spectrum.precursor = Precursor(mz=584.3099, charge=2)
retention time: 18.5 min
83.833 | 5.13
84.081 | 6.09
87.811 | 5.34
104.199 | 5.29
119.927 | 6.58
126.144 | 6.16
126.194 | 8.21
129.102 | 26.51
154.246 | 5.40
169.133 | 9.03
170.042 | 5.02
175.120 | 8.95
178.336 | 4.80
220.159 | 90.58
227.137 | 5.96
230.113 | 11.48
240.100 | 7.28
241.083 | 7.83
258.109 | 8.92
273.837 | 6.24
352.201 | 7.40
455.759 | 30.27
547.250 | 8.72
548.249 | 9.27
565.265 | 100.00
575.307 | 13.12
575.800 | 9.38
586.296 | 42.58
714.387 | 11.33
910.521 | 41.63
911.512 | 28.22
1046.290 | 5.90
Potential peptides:
1. QEPVKPQEGR [probable, 90%]
Modifications: none | Chemical formula: C49H82N16O17 | Monoisotopic mass: 1166.6044 Da | Error: +0.7 ppm | Share of listed intensity explained: 36% | Cleavages seen: 4 of 9 | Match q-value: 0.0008 | Protein: Ras-like GTP-binding protein Rho1 (Rho1, P48148) | Taxon: Drosophila melanogaster | Order taken from the database: Q1-E2, P3-V4, P6-G9
Fragment annotation: 84.081 (imm K-NH3), 175.120 (y1), 230.113 (a2), 240.100 (b2-H2O), 241.083 (b2-NH3), 258.109 (b2), 455.759 (y8++), 575.307 (parent-H2O++), 575.800 (parent-NH3++), 586.296 (y5), 714.387 (y6), 910.521 (y8)

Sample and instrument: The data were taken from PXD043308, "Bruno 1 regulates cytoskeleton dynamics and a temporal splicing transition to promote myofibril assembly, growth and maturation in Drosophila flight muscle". This sample is of Drosophila melanogaster origin. Recorded for this sample: material: flight muscle. Proteins were proteolysed with trypsin. Fragmentation: HCD; instrument: Q Exactive HF.